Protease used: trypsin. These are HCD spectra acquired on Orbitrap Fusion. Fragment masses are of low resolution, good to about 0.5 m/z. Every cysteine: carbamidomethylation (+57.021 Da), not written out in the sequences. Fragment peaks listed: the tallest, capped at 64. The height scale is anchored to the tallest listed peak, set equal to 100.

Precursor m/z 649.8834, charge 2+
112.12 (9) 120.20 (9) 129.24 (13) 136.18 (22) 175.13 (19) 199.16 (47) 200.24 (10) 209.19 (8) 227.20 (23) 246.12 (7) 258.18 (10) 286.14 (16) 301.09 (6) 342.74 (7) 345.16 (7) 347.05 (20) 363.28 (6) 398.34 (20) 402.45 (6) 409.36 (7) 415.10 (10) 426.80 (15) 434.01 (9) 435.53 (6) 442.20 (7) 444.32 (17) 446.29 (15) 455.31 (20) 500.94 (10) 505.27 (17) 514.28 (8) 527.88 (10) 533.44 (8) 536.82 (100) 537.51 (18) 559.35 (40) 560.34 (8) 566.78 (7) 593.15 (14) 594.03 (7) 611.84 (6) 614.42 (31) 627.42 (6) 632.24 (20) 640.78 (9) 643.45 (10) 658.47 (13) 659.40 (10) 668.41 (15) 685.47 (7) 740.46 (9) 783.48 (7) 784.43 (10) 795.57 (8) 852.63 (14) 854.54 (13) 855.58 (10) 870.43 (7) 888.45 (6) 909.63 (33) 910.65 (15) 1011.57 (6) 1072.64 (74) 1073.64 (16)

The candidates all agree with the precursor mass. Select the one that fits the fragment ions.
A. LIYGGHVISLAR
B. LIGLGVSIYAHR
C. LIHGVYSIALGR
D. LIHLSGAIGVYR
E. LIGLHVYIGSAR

LIYGGHVISLAR, listed as A. b and y ions matched in the spectrum: 16 for A, 7 for B, 7 for C, 6 for D and 9 for E.

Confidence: 0.99
Peak annotations: 136.18 [Y immonium], 175.13 [y1], 199.16 [a2], 209.19 [b2-18], 227.20 [b2], 246.12 [y2], 398.34 [y7^2], 426.80 [y8^2], 446.29 [y4], 455.31 [y9^2], 536.82 [y10^2], 559.35 [y5], 560.34 [y5 13C], 640.78 [precursor-18^2], 658.47 [y6], 740.46 [b7], 795.57 [y7], 852.63 [y8], 909.63 [y9], 910.65 [y9 13C], 1072.64 [y10], 1073.64 [y10 13C]